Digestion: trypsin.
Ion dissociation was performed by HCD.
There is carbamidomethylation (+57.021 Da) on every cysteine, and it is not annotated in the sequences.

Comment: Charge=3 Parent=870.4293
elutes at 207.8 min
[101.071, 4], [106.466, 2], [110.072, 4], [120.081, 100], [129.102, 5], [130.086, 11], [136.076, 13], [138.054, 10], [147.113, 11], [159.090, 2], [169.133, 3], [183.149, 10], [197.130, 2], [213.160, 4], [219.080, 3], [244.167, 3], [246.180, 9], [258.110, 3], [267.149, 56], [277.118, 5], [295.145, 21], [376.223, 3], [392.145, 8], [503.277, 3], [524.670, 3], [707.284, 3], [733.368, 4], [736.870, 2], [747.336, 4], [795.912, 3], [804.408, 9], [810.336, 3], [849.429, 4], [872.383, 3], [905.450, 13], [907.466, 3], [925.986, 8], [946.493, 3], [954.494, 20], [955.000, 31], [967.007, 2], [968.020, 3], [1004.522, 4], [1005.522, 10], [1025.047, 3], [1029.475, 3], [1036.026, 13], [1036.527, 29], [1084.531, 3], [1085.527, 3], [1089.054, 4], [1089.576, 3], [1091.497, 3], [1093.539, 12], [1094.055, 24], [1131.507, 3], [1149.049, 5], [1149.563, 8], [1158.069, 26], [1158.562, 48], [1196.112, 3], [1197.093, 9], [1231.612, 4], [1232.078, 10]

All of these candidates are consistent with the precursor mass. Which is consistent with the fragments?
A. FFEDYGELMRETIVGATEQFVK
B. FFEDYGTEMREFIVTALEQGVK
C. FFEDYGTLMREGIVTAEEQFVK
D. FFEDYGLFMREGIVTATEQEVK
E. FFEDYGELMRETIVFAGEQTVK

D
Counting the matched b and y ions gives 11 for A, 10 for B, 11 for C, 17 for D and 10 for E.

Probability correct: 0.99
Assigned peaks: 101.071 is Q immonium; 120.081 is F immonium; 129.102 is y1-H2O; 130.086 is y1-NH3; 136.076 is Y immonium; 147.113 is y1; 213.160 is internal IV; 246.180 is y2; 258.110 is internal EQ; 267.149 is a2; 277.118 is internal FE; 295.145 is b2; 392.145 is internal FED; 503.277 is y4; 733.368 is y6; 795.912 is y14 2+; 804.408 is y7; 872.383 is b7; 905.450 is y8; 925.986 is y16 2+; 954.494 is y17 2+; 955.000 is y17 2+ M+1; 1004.522 is y9; 1036.026 is y18 2+; 1036.527 is y18 2+ M+1; 1084.531 is y19-H2O 2+; 1093.539 is y19 2+; 1149.049 is y20-H2O 2+; 1149.563 is y20-NH3 2+; 1158.069 is y20 2+; 1158.562 is y20 2+ M+1; 1231.612 is y21 2+; 1232.078 is b21 2+